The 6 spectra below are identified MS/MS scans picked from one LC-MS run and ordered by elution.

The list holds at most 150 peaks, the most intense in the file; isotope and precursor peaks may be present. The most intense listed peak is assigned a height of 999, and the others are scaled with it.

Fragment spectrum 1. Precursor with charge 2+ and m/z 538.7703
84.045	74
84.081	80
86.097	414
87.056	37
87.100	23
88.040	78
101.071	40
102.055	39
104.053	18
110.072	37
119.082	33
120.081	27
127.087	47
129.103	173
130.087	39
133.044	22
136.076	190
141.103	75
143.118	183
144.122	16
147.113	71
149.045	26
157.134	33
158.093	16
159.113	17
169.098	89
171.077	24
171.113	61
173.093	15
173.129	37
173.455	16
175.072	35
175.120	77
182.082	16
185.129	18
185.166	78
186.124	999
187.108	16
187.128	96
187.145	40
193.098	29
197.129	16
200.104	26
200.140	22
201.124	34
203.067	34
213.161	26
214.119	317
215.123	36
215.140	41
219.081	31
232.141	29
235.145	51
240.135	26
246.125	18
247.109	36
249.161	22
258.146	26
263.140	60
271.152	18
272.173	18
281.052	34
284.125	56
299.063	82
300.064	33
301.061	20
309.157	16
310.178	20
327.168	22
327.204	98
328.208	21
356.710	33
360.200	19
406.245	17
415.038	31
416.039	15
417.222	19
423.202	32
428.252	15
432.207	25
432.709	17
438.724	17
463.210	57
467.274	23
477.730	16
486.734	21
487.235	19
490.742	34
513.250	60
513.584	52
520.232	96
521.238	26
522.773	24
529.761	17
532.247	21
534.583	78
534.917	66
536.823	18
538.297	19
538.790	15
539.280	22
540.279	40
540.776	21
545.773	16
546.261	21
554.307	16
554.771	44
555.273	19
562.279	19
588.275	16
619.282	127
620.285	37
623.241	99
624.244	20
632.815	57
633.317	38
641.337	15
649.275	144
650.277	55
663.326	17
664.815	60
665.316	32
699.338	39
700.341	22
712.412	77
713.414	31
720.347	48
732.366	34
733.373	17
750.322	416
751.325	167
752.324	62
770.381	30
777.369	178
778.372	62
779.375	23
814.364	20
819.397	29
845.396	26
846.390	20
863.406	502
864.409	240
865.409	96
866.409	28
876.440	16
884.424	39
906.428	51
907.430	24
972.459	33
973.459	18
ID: GLSSISDNQR
P(correct): 0.99
Modified residues: none; Order taken from the database: G1-L2, N8-Q9
What each peak is:
84.05 imm(Q-NH3)
86.10 imm(L/I)
87.06 imm(N)
87.10 imm(L/I) 13C
88.04 imm(D)
101.07 imm(Q)
143.12 a2
144.12 a2 13C
158.09 y1-NH3
171.11 b2
175.12 y1
240.14 b3-H2O
258.15 b3
327.17 b4-H2O
417.22 y3
532.25 y4
619.28 y5
620.29 y5 13C
732.37 y6
733.37 y6 13C
819.40 y7
906.43 y8
907.43 y8 13C

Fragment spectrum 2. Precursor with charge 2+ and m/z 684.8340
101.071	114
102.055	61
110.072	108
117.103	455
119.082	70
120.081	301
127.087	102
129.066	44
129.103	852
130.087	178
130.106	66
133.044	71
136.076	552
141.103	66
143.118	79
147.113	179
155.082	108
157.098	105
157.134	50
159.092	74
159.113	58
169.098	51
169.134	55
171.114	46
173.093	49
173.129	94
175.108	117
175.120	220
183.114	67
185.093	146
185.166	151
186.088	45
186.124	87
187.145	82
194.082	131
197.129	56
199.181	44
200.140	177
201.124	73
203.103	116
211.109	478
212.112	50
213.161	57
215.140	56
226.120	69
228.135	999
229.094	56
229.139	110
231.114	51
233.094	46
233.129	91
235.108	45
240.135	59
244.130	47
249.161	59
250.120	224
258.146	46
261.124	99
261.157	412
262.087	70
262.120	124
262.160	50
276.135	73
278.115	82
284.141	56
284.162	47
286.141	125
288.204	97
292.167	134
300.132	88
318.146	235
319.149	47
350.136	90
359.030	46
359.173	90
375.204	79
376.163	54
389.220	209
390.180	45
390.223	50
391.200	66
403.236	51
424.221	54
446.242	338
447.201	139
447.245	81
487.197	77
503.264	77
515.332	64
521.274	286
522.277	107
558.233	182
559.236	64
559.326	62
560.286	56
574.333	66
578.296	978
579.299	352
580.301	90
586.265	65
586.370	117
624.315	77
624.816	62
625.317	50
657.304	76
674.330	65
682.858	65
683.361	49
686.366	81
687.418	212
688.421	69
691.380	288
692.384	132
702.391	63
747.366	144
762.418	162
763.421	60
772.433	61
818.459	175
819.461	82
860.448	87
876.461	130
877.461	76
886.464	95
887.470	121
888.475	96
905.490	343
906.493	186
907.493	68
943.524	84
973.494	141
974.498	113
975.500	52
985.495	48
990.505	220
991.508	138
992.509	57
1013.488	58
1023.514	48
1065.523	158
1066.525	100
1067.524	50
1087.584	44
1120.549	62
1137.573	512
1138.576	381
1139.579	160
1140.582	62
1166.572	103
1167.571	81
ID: TTTC[+57.0215]SMTANILR
P(correct): 0.90
Modified residues: carbamidomethylation on C4; Order taken from the database: N9-I10
What each peak is:
133.04 imm(C(cam))
175.11 a2
175.12 y1
185.09 b2-H2O
203.10 b2
286.14 b3-H2O
288.20 y2
515.33 y4
586.37 y5
687.42 y6
688.42 y6 13C
818.46 y7
819.46 y7 13C
905.49 y8
906.49 y8 13C
907.49 y8 13C2
1065.52 y9
1066.53 y9 13C
1067.52 y9 13C2
1166.57 y10
1167.57 y10 13C

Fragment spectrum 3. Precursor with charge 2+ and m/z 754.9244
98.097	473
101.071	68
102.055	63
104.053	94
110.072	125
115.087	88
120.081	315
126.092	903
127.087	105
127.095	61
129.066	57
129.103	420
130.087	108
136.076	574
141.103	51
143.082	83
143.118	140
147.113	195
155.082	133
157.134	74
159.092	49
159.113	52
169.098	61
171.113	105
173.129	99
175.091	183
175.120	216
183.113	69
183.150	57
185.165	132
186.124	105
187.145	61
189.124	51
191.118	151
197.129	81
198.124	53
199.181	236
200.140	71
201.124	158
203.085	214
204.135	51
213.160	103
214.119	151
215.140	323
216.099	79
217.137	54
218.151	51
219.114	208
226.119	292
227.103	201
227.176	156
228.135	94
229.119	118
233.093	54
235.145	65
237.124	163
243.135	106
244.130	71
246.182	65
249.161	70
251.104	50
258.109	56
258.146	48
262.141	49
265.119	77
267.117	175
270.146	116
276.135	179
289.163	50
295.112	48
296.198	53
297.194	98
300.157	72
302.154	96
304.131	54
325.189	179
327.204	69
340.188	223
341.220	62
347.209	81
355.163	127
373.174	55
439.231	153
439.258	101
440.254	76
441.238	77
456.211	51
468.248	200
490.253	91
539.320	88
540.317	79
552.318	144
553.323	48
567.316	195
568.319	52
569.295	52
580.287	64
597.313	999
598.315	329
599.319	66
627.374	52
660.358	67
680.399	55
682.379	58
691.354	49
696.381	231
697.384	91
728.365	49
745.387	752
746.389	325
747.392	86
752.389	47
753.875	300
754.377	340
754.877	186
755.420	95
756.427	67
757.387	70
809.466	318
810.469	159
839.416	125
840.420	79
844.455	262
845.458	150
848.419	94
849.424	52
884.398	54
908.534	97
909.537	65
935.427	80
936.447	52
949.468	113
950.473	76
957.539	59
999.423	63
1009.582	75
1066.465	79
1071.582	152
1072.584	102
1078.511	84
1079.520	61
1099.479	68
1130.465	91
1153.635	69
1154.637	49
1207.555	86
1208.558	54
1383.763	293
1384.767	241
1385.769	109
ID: LLEGSTVLVPPNGGR
P(correct): 0.99
Modified residues: none; Order taken from the database: G4-T6, P10-N12
What each peak is:
102.06 imm(E)
175.12 y1
199.18 a2
227.18 b2
289.16 y3
580.29 y6-NH3
597.31 y6
598.32 y6 13C
599.32 y6 13C2
682.38 b7-H2O
696.38 y7
697.38 y7 13C
809.47 y8
810.47 y8 13C
908.53 y9
909.54 y9 13C
1153.64 y12
1154.64 y12 13C

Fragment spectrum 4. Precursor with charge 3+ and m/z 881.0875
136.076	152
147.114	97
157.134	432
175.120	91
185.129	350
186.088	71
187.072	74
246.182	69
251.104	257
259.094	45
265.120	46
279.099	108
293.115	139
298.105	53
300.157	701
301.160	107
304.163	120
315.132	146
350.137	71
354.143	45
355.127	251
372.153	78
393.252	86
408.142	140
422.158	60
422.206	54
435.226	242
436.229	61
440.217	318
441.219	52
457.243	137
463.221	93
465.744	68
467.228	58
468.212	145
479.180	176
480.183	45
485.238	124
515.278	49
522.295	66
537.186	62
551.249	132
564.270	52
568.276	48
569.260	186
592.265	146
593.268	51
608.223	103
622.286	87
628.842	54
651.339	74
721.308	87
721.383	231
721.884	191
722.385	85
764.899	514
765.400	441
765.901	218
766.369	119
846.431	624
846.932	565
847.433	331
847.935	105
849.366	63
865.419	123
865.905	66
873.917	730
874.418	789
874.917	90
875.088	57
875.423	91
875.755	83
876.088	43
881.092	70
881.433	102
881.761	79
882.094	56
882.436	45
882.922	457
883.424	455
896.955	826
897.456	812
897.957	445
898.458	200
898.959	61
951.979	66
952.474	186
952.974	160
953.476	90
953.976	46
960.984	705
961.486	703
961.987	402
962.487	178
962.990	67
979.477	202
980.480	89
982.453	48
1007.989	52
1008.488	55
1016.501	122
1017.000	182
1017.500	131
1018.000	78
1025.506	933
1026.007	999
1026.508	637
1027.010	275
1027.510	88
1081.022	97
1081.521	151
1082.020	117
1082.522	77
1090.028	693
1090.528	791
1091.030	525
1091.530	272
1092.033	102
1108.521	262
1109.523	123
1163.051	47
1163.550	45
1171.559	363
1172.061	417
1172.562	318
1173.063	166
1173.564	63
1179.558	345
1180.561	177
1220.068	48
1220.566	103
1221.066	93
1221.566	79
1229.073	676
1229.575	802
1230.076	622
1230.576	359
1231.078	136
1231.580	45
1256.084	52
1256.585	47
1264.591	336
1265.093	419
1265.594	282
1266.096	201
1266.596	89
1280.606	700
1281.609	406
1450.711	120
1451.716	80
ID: IADYEEQTYSGQNLVNQVREER
P(correct): 0.99
Modified residues: none; Order taken from the database: G11-Q12, N13-L14, N16-E20
What each peak is:
136.08 imm(Y)
157.13 a2
175.12 y1
185.13 b2
186.09 internal-GQ
187.07 internal-AD
251.10 internal-YS
259.09 internal-EE
265.12 internal-TY
279.10 internal-DY
293.12 internal-YE
300.16 b3
301.16 b3 13C
304.16 y2
350.14 internal-ADY
408.14 internal-DYE
422.16 internal-YEE
435.23 a4
436.23 a4 13C
463.22 b4
465.74 y7 2+
479.18 internal-ADYE
480.18 internal-ADYE 13C
515.28 y8 2+
537.19 internal-DYEE
564.27 a5
592.27 b5
593.27 b5 13C
628.84 y10 2+
721.31 b6
721.38 y12 2+
721.88 y12 2+ 13C
722.39 y12 2+ 13C2
764.90 y13 2+
765.40 y13 2+ 13C
765.90 y13 2+ 13C2
846.43 y14 2+
846.93 y14 2+ 13C
847.43 y14 2+ 13C2
847.94 y14 2+ 13C3
849.37 b7
875.09 p-H2O 3+
875.42 p-H2O 3+ 13C
875.76 p-H2O 3+ 13C2
876.09 p-H2O 3+ 13C3
881.09 p 3+
881.43 p 3+ 13C
881.76 p 3+ 13C2
882.09 p 3+ 13C3
896.96 y15 2+
897.46 y15 2+ 13C
897.96 y15 2+ 13C2
898.46 y15 2+ 13C3
951.98 y16-H2O 2+
952.47 y16-NH3 2+
952.97 y16-NH3 2+ 13C
953.48 y16-NH3 2+ 13C2
953.98 y16-NH3 2+ 13C3
960.98 y16 2+
961.49 y16 2+ 13C
961.99 y16 2+ 13C2
962.49 y16 2+ 13C3
1016.50 y17-H2O 2+
1017.00 y17-NH3 2+
1017.50 y17-NH3 2+ 13C
1018.00 y17-NH3 2+ 13C2
1025.51 y17 2+
1026.01 y17 2+ 13C
1026.51 y17 2+ 13C2
1027.01 y17 2+ 13C3
1081.02 y18-H2O 2+
1081.52 y18-NH3 2+
1082.02 y18-NH3 2+ 13C
1082.52 y18-NH3 2+ 13C2
1090.03 y18 2+
1090.53 y18 2+ 13C
1091.03 y18 2+ 13C2
1091.53 y18 2+ 13C3
1171.56 y19 2+
1172.06 y19 2+ 13C
1172.56 y19 2+ 13C2
1173.06 y19 2+ 13C3
1220.07 y20-H2O 2+
1220.57 y20-NH3 2+
1221.07 y20-NH3 2+ 13C
1221.57 y20-NH3 2+ 13C2
1229.07 y20 2+
1229.58 y20 2+ 13C
1230.08 y20 2+ 13C2
1230.58 y20 2+ 13C3
1256.08 y21-NH3 2+
1256.59 y21-NH3 2+ 13C
1264.59 y21 2+
1265.09 y21 2+ 13C
1265.59 y21 2+ 13C2
1266.10 y21 2+ 13C3

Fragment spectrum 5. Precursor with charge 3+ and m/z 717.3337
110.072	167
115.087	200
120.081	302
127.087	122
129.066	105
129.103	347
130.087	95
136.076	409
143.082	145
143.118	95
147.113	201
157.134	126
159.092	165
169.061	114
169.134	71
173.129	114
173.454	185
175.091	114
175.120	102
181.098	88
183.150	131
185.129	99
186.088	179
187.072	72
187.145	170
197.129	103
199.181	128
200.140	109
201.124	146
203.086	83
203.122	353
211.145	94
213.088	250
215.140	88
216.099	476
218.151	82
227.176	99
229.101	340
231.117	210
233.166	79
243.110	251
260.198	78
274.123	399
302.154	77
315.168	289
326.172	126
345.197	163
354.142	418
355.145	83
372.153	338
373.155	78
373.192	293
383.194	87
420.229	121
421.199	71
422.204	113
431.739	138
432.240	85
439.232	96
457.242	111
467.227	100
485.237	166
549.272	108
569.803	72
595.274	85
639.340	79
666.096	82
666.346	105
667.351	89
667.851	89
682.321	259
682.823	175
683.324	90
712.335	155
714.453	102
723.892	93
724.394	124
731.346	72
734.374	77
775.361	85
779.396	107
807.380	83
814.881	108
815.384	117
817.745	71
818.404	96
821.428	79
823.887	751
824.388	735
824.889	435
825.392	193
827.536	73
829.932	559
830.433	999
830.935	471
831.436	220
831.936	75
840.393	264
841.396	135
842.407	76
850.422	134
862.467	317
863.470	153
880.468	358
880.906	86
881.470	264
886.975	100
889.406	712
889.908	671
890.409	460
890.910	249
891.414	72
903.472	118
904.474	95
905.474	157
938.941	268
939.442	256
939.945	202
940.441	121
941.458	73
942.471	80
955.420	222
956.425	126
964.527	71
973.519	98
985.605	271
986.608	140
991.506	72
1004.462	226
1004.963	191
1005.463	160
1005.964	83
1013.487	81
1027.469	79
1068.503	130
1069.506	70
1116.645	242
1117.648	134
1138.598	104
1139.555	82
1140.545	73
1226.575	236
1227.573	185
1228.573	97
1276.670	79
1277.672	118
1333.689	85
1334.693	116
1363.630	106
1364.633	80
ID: AAMVMPWHSALDGAYEC[+57.0215]LK
P(correct): 0.99
Modified residues: carbamidomethylation on C17; Order taken from the database: S9-A10, G13-A14
What each peak is:
110.07 imm(H)
115.09 a2
129.10 y1-H2O
130.09 y1-NH3
136.08 imm(Y)
143.08 b2
147.11 y1
159.09 imm(W)
260.20 y2
274.12 b3
302.15 internal-AMV
345.20 a4
373.19 b4
420.23 y3
421.20 internal-PWH
549.27 y4
682.32 y12 2+
682.82 y12 2+ 13C
683.32 y12 2+ 13C2
712.34 y5
775.36 y13 2+
814.88 y14-H2O 2+
815.38 y14-H2O 2+ 13C
823.89 y14 2+
824.39 y14 2+ 13C
824.89 y14 2+ 13C2
825.39 y14 2+ 13C3
840.39 y7
841.40 y7 13C
889.41 y15 2+
889.91 y15 2+ 13C
890.41 y15 2+ 13C2
890.91 y15 2+ 13C3
938.94 y16 2+
939.44 y16 2+ 13C
939.95 y16 2+ 13C2
940.44 y16 2+ 13C3
955.42 y8
956.43 y8 13C
1004.46 y17 2+
1004.96 y17 2+ 13C
1005.46 y17 2+ 13C2
1005.96 y17 2+ 13C3
1068.50 y9
1069.51 y9 13C
1226.58 y11
1227.57 y11 13C
1228.57 y11 13C2
1363.63 y12
1364.63 y12 13C
Looks chimeric with: TNVMGTLALLQAAK, 2+, precursor 715.91. Ions: b2 216.10, y2 218.15, b3 315.17, y7 714.45, y8 827.54, y10 985.61, y11 1116.65

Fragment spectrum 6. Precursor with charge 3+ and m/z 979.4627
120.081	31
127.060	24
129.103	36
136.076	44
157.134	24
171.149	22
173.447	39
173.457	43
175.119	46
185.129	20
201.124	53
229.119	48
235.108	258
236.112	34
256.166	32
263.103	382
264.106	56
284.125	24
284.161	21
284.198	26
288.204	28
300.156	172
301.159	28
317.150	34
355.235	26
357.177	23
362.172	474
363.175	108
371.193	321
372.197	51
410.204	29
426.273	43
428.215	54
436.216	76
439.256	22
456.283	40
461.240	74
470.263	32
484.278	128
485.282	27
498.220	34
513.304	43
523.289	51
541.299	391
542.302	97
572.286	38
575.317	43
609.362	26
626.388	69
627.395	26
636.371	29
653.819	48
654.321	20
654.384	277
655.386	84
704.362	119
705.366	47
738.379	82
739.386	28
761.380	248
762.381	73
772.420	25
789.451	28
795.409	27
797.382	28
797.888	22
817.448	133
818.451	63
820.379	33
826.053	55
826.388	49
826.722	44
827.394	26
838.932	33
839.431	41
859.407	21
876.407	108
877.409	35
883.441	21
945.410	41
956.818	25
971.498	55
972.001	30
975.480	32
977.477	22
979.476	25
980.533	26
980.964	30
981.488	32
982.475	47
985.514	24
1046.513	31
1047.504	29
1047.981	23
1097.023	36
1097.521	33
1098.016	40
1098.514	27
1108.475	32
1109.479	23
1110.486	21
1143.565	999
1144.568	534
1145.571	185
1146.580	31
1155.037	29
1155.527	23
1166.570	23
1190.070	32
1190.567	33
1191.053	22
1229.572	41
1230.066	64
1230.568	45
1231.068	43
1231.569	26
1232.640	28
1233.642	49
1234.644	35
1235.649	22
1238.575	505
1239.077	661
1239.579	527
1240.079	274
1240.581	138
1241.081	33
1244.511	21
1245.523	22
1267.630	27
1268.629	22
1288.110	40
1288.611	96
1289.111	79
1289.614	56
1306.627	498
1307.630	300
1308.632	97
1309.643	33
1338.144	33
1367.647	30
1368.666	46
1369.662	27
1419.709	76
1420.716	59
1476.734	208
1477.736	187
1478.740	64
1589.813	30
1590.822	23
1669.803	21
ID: DFVVPADVDYFHYTSNNTIYGTELR
P(correct): 0.98
Modified residues: none; Order taken from the database: D1-F2, P5-D7, V8-Y13, S15-I19, G21-E23
What each peak is:
120.08 imm(F)
136.08 imm(Y)
175.12 y1
235.11 a2
236.11 a2 13C
263.10 b2
264.11 b2 13C
284.13 internal-PAD
288.20 y2
362.17 b3
363.18 b3 13C
461.24 b4
498.22 internal-PADVD
575.32 y5
738.38 y6
739.39 y6 13C
1097.02 y18 2+
1097.52 y18 2+ 13C
1098.02 y18 2+ 13C2
1098.51 y18 2+ 13C3
1229.57 y21-H2O 2+
1230.07 y21-H2O 2+ 13C
1230.57 y21-H2O 2+ 13C2
1231.07 y21-H2O 2+ 13C3
1238.58 y21 2+
1239.08 y21 2+ 13C
1239.58 y21 2+ 13C2
1240.08 y21 2+ 13C3
1267.63 y11
1268.63 y11 13C
1288.11 y22 2+
1288.61 y22 2+ 13C
1289.11 y22 2+ 13C2
1289.61 y22 2+ 13C3
1368.67 y12
1369.66 y12 13C

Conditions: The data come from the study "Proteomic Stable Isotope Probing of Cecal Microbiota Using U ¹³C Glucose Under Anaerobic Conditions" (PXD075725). Proteomic stable isotope probing was used to identify active members of mouse cecal microbiota that assimilate carbon from glucose. Cecal microbiota were incubated anaerobically in deoxygenated M9 medium with 100% U-13C glucose, and proteins were analysed by metaproteomics to measure 13C incorporation. Proteins extracted from anaerobic cultures, FASP trypsin digestion (30 kDa filters), desalted; 1 µg peptides on XSelect CSH C18 nanoLC, 90 min gradient, Orbitrap Fusion DDA, HCD MS2 at 30,000 resolution, 5 m/z isolation window. The sample: organism: mouse cecal microbiota; treatment: 100% U-13C glucose labelling; medium: deoxygenated M9 medium with 0.3 g/L sodium thioglycolate; setting: anaerobic incubation. Cleaved with trypsin. MS2 spectra: HCD, acquired on Orbitrap Fusion Lumos.